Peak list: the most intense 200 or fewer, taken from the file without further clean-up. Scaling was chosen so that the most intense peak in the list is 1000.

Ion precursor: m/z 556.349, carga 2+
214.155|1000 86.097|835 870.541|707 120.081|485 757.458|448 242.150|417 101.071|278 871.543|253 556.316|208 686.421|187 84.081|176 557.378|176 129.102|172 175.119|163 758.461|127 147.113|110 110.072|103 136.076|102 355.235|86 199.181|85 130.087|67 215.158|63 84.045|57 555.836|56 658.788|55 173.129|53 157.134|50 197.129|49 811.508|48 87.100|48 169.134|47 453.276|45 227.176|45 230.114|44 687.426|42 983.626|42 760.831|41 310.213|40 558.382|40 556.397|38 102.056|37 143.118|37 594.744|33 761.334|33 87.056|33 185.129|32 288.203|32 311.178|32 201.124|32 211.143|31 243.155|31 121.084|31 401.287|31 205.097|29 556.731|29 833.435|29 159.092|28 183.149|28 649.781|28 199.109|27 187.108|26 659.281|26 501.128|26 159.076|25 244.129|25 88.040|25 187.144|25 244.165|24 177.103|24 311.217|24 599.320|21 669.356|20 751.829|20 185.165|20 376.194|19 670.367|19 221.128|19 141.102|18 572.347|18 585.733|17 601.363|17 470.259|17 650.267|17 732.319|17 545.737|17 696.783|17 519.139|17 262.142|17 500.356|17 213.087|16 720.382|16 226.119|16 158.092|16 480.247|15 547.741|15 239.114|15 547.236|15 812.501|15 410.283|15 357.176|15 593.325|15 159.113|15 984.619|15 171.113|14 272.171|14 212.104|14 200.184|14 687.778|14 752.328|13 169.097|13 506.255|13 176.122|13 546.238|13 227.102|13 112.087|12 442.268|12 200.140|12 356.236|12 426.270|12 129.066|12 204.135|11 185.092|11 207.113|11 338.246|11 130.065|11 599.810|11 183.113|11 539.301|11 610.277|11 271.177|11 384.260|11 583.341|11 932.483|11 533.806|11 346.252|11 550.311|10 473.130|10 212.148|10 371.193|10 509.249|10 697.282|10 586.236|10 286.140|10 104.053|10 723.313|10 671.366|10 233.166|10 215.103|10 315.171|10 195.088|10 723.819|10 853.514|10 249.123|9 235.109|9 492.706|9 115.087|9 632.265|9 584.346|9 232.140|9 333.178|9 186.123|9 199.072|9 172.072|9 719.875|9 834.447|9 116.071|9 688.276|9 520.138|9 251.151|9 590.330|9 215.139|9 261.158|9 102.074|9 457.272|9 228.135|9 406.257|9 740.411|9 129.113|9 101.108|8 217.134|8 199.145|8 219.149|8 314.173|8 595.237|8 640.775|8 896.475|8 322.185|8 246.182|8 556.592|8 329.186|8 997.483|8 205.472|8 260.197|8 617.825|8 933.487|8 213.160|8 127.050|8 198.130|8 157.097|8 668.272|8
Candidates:
1. (cam)-ALLAEGVILR (prob. 0.85)
Monoisotopic mass: 1110.6761 Da | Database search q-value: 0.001 | Species: Homo sapiens | Observed mass: 1110.683 Da | Residues the ladder does not order: E5-G6
Assignments: y1 +R = 175.119, y2 +L = 288.203, y3 +I = 401.287, y4 +V = 500.356, y6 +EG = 686.421, y7 +A = 757.458, y8 +L = 870.541, y9 +L = 983.626, b1 +(cam)-A = 129.066, b2 +L = 242.150, b3 +L = 355.235, b4 +A = 426.270, y1-NH3 = 158.092, y2-NH3 = 271.177, y3-NH3 = 384.260, y8-NH3 = 853.514, a1 = 101.071, a2 = 214.155, internal GV-CO = 129.102, internal GV = 157.097, internal LA-CO = 157.134, internal LA = 185.129, internal VI-CO = 185.165, internal LL-CO = 199.181, internal VI = 213.160, internal LL = 227.176, internal EGV = 286.140, internal LAE = 314.173, internal AEGV = 357.176, internal LAEG = 371.193, Imm-E-H2O = 84.045, Imm-L/I = 86.097, Imm-E = 102.056, Imm-R-NH3 = 112.087, Imm-R = 129.113, Imm-L/I+i = 87.100, a1+i = 102.074, y1+i = 176.122, internal LL-CO+i = 200.184, a2+i = 215.158, b2+i = 243.155, b3+i = 356.236, y6+i = 687.426, y7+i = 758.461, y8+i = 871.543

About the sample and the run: This one is from Homo sapiens. Proteins were cut into peptides with trypsin. Precursors were fragmented using HCD; instrument: Q Exactive HF.